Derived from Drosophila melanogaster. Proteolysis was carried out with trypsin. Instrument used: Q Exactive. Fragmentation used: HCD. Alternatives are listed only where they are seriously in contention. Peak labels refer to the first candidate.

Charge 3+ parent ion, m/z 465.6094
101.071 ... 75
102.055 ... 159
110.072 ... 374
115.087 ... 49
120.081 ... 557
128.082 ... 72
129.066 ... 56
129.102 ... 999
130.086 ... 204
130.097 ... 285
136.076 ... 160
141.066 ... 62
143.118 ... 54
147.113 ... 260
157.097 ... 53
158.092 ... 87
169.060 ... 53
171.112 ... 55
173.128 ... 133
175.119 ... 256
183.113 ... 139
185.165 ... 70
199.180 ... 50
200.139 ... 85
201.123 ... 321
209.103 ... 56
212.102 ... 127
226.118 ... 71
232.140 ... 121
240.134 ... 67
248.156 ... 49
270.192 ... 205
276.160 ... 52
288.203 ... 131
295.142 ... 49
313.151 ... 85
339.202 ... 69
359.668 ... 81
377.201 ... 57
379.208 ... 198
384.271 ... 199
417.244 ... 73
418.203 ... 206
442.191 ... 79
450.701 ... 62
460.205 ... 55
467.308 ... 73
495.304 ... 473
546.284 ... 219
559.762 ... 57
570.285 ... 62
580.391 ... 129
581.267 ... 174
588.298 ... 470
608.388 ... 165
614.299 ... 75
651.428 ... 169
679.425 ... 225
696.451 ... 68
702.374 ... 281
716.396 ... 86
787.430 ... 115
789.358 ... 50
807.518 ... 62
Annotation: 101.071: immonium Q | 102.055: immonium E | 129.102: y1-18 | 130.086: y1-17 | 147.113: y1 | 175.119: b3-18^2+ | 248.156: b4^2+ | 270.192: b2 | 295.142: int PNT-18 | 313.151: int PNT | 339.202: int IPQ | 377.201: y3 | 442.191: int PNTE | 467.308: a4 | 495.304: b4 | 570.285: y5-18 | 580.391: a5 | 588.298: y5 | 608.388: b5 | 651.428: a6 | 679.425: b6 | 716.396: y6 | 787.430: y7 | 807.518: b7
Top hit: RIPQLAKPNTEK - 99%
PTMs: none
Elemental formula: C61H107N19O18
Explained intensity: 47%
Bonds covered: 7 of 11
Observed mass: 1393.806 Da